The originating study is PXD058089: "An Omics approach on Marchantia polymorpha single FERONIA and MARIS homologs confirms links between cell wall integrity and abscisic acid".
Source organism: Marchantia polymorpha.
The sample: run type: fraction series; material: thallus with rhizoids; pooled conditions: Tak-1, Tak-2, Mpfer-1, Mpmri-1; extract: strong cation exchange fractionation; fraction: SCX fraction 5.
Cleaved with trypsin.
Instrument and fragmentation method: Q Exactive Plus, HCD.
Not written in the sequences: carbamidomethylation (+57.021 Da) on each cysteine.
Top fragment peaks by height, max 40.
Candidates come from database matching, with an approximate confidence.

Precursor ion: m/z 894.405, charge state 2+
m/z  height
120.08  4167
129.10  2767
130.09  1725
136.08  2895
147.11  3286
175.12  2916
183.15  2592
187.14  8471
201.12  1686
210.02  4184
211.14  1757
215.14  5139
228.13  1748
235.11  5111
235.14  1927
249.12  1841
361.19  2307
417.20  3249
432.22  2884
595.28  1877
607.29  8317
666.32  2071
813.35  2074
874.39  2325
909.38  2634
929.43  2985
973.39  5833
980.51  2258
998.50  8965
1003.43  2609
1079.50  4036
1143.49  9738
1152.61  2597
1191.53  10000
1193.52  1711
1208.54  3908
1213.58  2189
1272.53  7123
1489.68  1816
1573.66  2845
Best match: TLSDVEGLCM[Oxidation]AYAGER
Conf.: firm
Modified residues: oxidation on M10
Molecular formula: C73H118N20O28S2
Monoisotopic mass: 1786.7866 Da
Intensity explained: 51%
Bond coverage: 10 of 15
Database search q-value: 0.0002
Neutral mass: 1786.795 Da
Peak annotations: 136.08 = imm(Y), 175.12 = y1+, 187.14 = a2+, 201.12 = LS internal, 215.14 = b2+, 235.11 = AY internal, 361.19 = y3+, 417.20 = b4+, 432.22 = y4+, 595.28 = y5+, 666.32 = y6+, 909.38 = y8-CH4SO+, 973.39 = y8+, 1079.50 = y10-CH4SO+, 1143.49 = y10+, 1193.52 = b11+, 1208.54 = y11-CH4SO+, 1272.53 = y11+, 1573.66 = y14+